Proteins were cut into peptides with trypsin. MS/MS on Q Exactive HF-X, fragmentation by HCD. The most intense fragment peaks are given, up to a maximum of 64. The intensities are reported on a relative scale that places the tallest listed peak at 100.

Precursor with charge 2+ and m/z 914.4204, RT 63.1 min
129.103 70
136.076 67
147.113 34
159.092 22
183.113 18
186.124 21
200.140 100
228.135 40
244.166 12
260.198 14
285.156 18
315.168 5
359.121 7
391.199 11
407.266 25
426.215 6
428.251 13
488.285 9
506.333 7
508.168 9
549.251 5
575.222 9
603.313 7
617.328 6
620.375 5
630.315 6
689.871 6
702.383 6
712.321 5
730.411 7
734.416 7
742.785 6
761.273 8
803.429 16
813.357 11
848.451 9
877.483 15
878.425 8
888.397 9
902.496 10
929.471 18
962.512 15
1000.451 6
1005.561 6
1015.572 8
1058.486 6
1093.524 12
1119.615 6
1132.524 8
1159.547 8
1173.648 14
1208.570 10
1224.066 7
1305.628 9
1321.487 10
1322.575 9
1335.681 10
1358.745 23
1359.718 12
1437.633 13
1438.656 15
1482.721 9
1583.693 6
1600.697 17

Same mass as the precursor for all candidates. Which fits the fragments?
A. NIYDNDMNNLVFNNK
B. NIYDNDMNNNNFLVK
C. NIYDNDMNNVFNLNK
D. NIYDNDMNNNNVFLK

D: NIYDNDMNNNNVFLK. Compare the matched b and y ions: 9 for A, 11 for B, 10 for C and 13 for D.

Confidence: 99%
Fragment assignments:
y1-H2O: 129.103
Y immonium: 136.076
y1: 147.113
a2: 200.140
b2: 228.135
y2: 260.198
b3: 391.199
y3: 407.266
y4: 506.333
int. YDND: 508.168
y5: 620.375
y6: 734.416
y7: 848.451
y8: 962.512
y10: 1208.570
y12: 1437.633
y13-NH3: 1583.693
y13: 1600.697